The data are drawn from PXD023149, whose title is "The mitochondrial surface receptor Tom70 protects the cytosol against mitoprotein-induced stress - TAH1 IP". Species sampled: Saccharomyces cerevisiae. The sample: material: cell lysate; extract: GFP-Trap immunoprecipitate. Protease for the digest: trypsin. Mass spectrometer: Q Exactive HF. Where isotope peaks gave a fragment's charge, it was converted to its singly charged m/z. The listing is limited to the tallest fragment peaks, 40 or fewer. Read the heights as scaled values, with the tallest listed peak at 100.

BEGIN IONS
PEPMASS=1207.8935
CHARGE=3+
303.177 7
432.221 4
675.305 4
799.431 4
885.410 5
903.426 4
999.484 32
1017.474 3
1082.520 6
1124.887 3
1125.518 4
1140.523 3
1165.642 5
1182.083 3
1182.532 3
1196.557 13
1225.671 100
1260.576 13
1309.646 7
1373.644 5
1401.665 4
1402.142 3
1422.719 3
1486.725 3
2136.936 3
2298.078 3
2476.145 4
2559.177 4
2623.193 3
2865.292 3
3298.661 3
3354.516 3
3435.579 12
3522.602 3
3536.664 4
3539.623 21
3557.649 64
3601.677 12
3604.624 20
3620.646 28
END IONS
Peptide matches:
* ADAQQNKFNKDQQSAFYEILNM(ox)PNLNEEQR and a sodium ion in place of a proton (+21.982 Da), position not fixed by the fragments, 0.40
Observed mass: 3620.659 Da
Peak assignments: y8 (999.484); y10 (1260.576); y10-CH4SO (1196.557); y28 (3435.579); y2 (303.177); y11-CH4SO (1309.646); y9-CH4SO (1082.520); y11 (1373.644); b8-H2O (885.410); b21 (2476.145); b8 (903.426); b22-CH4SO (2559.177); y3 (432.221); y5 (675.305); y12 (1486.725); b22 (2623.193); b9 (1017.474)